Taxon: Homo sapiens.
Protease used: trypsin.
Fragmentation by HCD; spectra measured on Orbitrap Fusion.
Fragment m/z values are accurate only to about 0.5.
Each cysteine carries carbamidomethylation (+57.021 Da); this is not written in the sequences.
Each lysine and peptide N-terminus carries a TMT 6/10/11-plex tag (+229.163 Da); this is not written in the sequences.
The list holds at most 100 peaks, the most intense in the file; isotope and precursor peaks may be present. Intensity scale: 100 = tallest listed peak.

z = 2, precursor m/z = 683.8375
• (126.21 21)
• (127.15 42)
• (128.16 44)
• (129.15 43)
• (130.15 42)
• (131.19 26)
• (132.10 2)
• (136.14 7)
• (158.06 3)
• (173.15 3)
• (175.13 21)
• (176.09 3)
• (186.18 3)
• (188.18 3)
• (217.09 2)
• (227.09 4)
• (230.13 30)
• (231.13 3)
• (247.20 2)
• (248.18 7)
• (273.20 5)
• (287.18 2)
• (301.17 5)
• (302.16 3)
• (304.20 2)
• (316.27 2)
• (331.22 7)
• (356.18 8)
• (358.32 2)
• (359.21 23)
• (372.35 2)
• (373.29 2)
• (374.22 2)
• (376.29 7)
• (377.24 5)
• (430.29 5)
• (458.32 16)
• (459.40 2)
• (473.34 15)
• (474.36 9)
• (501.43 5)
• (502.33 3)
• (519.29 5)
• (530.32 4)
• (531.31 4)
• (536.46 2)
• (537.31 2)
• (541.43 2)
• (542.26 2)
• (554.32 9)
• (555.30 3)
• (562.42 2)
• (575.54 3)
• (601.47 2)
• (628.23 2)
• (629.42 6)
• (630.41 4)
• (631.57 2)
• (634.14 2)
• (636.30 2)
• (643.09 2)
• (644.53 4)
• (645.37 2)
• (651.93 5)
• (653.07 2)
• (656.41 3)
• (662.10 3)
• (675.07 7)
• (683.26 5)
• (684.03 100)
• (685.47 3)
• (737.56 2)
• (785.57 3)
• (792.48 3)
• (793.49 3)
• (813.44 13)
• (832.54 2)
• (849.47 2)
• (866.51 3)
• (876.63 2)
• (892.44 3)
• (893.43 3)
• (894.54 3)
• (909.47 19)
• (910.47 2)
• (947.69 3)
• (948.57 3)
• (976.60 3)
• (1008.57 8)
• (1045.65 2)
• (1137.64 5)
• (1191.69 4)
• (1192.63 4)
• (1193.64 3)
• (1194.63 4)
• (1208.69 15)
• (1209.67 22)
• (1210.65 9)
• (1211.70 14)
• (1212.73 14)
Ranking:
1) EVPEEYSER, 99%
PTMs: only the fixed ones; Chemical formula: C56[13C]4H92N13[15N]O22; Backbone bonds with an ion: 6 of 8; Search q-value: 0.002; Protein's organism: Homo sapiens; Neutral mass: 1365.660 Da; Order taken from the database: P3-E5
Peak annotations: y1 (175.13); y2 (304.20); y4 (554.32); y7 (909.47); y8 (1008.57); b1 (359.21); b2 (458.32); b5 (813.44); b6 (976.60); b8 (1192.63); y2-NH3 (287.18); y3-NH3 (374.22); y7-NH3 (892.44); b7-H2O (1045.65); a1 (331.22); a2 (430.29); a4 (656.41); p-H2O^2+ (675.07); immonium Y (136.14); b2 iso1 (459.40); y7 iso1 (910.47); b8 iso1 (1193.64)